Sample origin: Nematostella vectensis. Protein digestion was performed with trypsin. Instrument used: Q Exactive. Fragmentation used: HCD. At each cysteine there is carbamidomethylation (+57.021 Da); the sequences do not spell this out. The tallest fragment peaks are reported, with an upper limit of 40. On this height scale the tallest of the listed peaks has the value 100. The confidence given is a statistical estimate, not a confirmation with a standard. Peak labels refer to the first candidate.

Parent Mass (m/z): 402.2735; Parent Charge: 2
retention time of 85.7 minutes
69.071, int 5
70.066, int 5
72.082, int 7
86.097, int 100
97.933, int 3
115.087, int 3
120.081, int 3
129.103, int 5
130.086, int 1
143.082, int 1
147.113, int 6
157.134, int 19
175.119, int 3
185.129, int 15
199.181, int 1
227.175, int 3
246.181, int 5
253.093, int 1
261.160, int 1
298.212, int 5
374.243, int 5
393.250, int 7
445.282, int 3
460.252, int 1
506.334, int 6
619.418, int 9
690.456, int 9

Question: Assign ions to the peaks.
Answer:
mz,ion
147.113,y1
246.181,y2
393.250,y3
506.334,y4
619.418,y5
690.456,y6
185.129,b2
298.212,b3
129.103,y1-H2O
130.086,y1-NH3
157.134,a2
199.181,internal II-CO
227.175,internal II
261.160,internal IF
374.243,internal IIF
445.282,internal AIIF
72.082,imm(V)
86.097,imm(L/I)
120.081,imm(F)

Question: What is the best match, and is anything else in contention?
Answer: IAIIFVK (firm)

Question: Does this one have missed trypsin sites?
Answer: Zero missed sites.

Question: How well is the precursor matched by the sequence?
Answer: Error +1.0 ppm vs. calculated m/z 402.2731.

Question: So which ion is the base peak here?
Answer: The m/z 86.097 peak is imm(L/I), meaning the immonium ion of leucine or isoleucine.